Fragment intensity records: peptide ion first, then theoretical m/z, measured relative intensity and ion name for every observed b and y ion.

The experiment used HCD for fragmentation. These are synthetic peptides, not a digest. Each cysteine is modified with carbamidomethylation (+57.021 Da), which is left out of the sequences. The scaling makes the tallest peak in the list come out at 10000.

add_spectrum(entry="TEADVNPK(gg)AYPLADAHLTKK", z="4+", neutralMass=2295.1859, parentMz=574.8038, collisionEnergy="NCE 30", peakList=[
    (147.113, 1500, "y1"),
    (231.098, 5898, "b2"),
    (275.208, 400, "y2"),
    (302.135, 700, "b3"),
    (313.703, 300, "y5^2"),
    (349.221, 1300, "y6^2"),
    (365.217, 500, "y10^3"),
    (376.255, 700, "y3"),
    (406.735, 300, "y7^2"),
    (417.162, 1600, "b4"),
    (442.253, 700, "y8^2"),
    (489.340, 800, "y4"),
    (498.795, 700, "y9^2"),
    (516.230, 900, "b5"),
    (547.322, 10000, "y10^2"),
    (556.314, 10000, "y14^3"),
    (594.328, 1100, "y15^3"),
    (602.286, 200, "b10^2"),
    (626.398, 700, "y5"),
    (627.351, 300, "y16^3"),
    (628.854, 2500, "y11^2"),
    (630.273, 1200, "b6"),
    (664.372, 2600, "y12^2"),
    (665.693, 100, "y17^3"),
    (689.372, 1300, "y18^3"),
    (697.436, 800, "y6"),
    (732.387, 200, "y19^3"),
    (785.441, 1000, "y13^2"),
    (812.462, 1600, "y7"),
    (833.967, 6401, "y14^2"),
    (883.500, 2400, "y8"),
    (890.989, 1300, "y15^2"),
    (940.523, 200, "y16^2"),
    (996.584, 600, "y9"),
    (1040.501, 100, "b9"),
    (1093.636, 1899, "y10"),
    (1256.700, 300, "y11"),
    (1327.737, 300, "y12")
])

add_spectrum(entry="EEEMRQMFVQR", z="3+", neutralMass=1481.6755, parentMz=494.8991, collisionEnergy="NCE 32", peakList=[
    (175.119, 3301, "y1"),
    (201.627, 200, "y3^2"),
    (259.092, 600, "b2"),
    (275.161, 200, "y4^2"),
    (303.178, 3899, "y2"),
    (402.246, 8398, "y3"),
    (482.761, 5000, "y7^2"),
    (548.281, 7500, "y8^2"),
    (549.314, 10000, "y4"),
    (612.802, 9800, "y9^2"),
    (677.324, 2300, "y10^2"),
    (680.355, 2100, "y5"),
    (803.335, 200, "b6"),
    (808.413, 900, "y6"),
    (934.376, 200, "b7")
])

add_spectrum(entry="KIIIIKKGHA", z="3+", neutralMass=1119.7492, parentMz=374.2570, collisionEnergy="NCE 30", peakList=[
    (227.114, 4708, "y2"),
    (242.186, 1766, "b2"),
    (270.666, 785, "y5^2"),
    (284.135, 4904, "y3"),
    (327.208, 2354, "y6^2"),
    (355.270, 2550, "b3"),
    (383.750, 5297, "y7^2"),
    (412.230, 10000, "y4"),
    (440.292, 6868, "y8^2"),
    (468.354, 2747, "b4"),
    (496.834, 4708, "y9^2"),
    (540.325, 9416, "y5"),
    (653.409, 8630, "y6"),
    (766.493, 7452, "y7"),
    (879.577, 588, "y8")
])

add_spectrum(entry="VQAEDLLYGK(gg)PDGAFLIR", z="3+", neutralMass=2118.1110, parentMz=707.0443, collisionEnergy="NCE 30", peakList=[
    (175.119, 500, "y1"),
    (228.134, 3401, "b2"),
    (288.203, 200, "y2"),
    (299.171, 700, "b3"),
    (401.287, 200, "y3"),
    (428.214, 200, "b4"),
    (444.751, 2100, "y8^2"),
    (543.241, 100, "b5"),
    (548.355, 500, "y4"),
    (565.819, 700, "y9^2"),
    (594.330, 200, "y10^2"),
    (619.393, 100, "y5"),
    (656.325, 400, "b6"),
    (675.862, 1000, "y11^2"),
    (676.414, 2000, "y6"),
    (732.404, 500, "y12^2"),
    (769.409, 400, "b7"),
    (788.946, 200, "y13^2"),
    (791.441, 900, "y7"),
    (846.459, 300, "y14^2"),
    (888.494, 10000, "y8"),
    (910.981, 200, "y15^2"),
    (932.472, 200, "b8"),
    (946.499, 900, "y16^2"),
    (1130.632, 400, "y9"),
    (1187.653, 1899, "y10"),
    (1350.716, 1100, "y11"),
    (1463.801, 200, "y12")
])

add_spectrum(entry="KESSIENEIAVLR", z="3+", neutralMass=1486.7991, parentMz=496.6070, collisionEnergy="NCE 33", peakList=[
    (175.119, 1600, "y1"),
    (229.658, 100, "y4^2"),
    (258.145, 200, "b2"),
    (286.200, 100, "y5^2"),
    (288.203, 1200, "y2"),
    (337.671, 100, "b6^2"),
    (345.177, 200, "b3"),
    (387.271, 1899, "y3"),
    (432.209, 500, "b4"),
    (458.309, 10000, "y4"),
    (459.214, 400, "b8^2"),
    (545.293, 1400, "b5"),
    (571.393, 3101, "y5"),
    (674.336, 900, "b6"),
    (700.435, 500, "y6"),
    (788.378, 800, "b7"),
    (814.478, 500, "y7"),
    (917.421, 1500, "b8")
])

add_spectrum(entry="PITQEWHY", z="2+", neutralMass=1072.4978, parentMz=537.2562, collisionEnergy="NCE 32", peakList=[
    (182.081, 2500, "y1"),
    (211.144, 4099, "b2"),
    (312.192, 700, "b3"),
    (319.140, 7500, "y2"),
    (440.250, 400, "b4"),
    (446.719, 800, "b7^2"),
    (505.219, 2400, "y3"),
    (569.293, 1200, "b5"),
    (634.262, 1700, "y4"),
    (755.372, 400, "b6"),
    (762.321, 1000, "y5"),
    (863.368, 10000, "y6"),
    (976.452, 3101, "y7")
])

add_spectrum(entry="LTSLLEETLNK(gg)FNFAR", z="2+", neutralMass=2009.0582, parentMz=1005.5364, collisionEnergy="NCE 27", peakList=[
    (175.119, 3401, "y1"),
    (215.139, 1899, "b2"),
    (246.156, 2300, "y2"),
    (393.224, 2100, "y3"),
    (415.255, 4399, "b4"),
    (507.267, 5498, "y4"),
    (528.339, 1600, "b5"),
    (654.336, 6299, "y5"),
    (798.412, 2300, "y12^2"),
    (896.474, 4299, "y6"),
    (898.471, 3301, "y14^2"),
    (948.994, 5498, "y15^2"),
    (1010.517, 9399, "y7"),
    (1123.601, 6201, "y8"),
    (1224.648, 5000, "y9"),
    (1353.691, 6602, "y10"),
    (1356.737, 2400, "b11"),
    (1482.734, 10000, "y11")
])

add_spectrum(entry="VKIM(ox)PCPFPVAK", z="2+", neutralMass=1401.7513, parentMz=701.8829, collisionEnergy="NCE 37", peakList=[
    (147.113, 2800, "y1"),
    (218.150, 5698, "y2"),
    (228.171, 3601, "b2"),
    (317.218, 700, "y3"),
    (341.255, 2400, "b3"),
    (373.190, 1000, "b6^2"),
    (409.715, 200, "y7^2"),
    (414.271, 10000, "y4"),
    (421.717, 300, "b7^2"),
    (458.241, 700, "y8^2"),
    (488.290, 1300, "b4"),
    (495.251, 300, "b8^2"),
    (531.759, 200, "y9^2"),
    (543.777, 200, "b9^2"),
    (561.340, 600, "y5"),
    (585.343, 100, "b5"),
    (652.349, 300, "y11^2"),
    (658.392, 6401, "y6"),
    (745.374, 2000, "b6"),
    (818.423, 1200, "y7"),
    (915.476, 6299, "y8"),
    (989.495, 1801, "b8"),
    (1062.511, 800, "y9"),
    (1175.595, 500, "y10"),
    (1185.616, 100, "b10")
])